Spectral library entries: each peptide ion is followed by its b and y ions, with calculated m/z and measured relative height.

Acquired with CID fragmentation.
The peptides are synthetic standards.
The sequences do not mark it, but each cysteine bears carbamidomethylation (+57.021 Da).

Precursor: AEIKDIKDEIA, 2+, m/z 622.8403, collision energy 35
201.087	18	b2
203.139	5	y2
314.171	8	b3
332.182	2	y3
399.740	1	b7 2+
442.266	9	b4
447.209	3	y4
457.253	14	b8 2+
466.258	10	y8 2+
521.774	21	b9 2+
522.800	100	y9 2+
557.293	28	b5
575.304	16	y5
578.316	90	b10 2+
587.322	12	y10 2+
670.377	46	b6
688.388	22	y6
798.472	14	b7
803.415	32	y7
913.499	11	b8
931.509	20	y8
1042.542	16	b9
1044.594	5	y9

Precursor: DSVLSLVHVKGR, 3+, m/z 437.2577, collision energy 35
175.119	3	y1
203.066	5	b2
298.685	2	y5 2+
302.135	6	b3
348.219	5	y6 2+
404.761	7	y7 2+
415.219	4	b4
448.277	42	y8 2+
504.819	100	y9 2+
554.353	39	y10 2+

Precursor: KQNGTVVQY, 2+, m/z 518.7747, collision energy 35
182.081	40	y1
257.161	3	b2
310.140	44	y2
314.674	2	b6 2+
364.208	27	b7 2+
371.204	5	b3
409.208	27	y3
428.225	78	b4
508.277	10	y4
529.273	11	b5
609.324	2	y5
628.341	65	b6
666.346	4	y6
727.410	100	b7
780.389	6	y7
855.468	100	b8